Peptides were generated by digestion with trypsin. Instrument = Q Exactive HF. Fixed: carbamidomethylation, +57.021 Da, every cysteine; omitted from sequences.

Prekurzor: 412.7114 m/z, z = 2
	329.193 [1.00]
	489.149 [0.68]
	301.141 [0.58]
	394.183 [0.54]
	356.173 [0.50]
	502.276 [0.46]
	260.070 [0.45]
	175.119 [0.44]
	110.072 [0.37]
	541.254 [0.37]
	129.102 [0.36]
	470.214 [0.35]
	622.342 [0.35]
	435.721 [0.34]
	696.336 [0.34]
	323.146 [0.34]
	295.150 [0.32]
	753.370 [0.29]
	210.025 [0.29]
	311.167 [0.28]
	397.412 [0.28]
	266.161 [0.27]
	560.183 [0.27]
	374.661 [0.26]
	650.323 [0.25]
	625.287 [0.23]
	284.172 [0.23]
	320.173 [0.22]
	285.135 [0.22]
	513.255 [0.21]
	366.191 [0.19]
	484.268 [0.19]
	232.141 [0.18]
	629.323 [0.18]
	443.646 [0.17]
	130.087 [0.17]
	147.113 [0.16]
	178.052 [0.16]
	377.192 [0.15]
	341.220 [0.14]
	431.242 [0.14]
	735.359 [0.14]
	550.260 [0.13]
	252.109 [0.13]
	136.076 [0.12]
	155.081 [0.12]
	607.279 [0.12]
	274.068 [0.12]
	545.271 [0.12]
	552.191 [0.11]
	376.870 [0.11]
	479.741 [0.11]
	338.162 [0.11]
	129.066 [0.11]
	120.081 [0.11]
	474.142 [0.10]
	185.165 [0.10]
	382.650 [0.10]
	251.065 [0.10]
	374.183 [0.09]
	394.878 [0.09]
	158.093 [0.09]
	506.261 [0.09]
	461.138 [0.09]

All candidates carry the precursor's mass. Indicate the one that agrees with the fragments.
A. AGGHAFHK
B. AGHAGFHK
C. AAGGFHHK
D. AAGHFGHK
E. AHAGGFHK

It is A, AGGHAFHK. Counting the matched b and y ions gives 11 for A, 8 for B, 5 for C, 5 for D and 7 for E.

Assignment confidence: very strong, 99%
What each peak is: 110.072 (imm. H), 120.081 (imm. F), 129.066 (b2), 129.102 (y1-H2O), 130.087 (y1-NH3), 147.113 (y1), 158.093 (a3), 252.109 (internal GGH), 266.161 (y2-H2O), 284.172 (y2), 295.150 (a4), 320.173 (y5 2+), 323.146 (b4), 356.173 (internal HAF), 366.191 (a5), 377.192 (y7 2+), 394.183 (b5), 431.242 (y3), 484.268 (y4-H2O), 502.276 (y4), 513.255 (a6), 541.254 (b6), 753.370 (y7)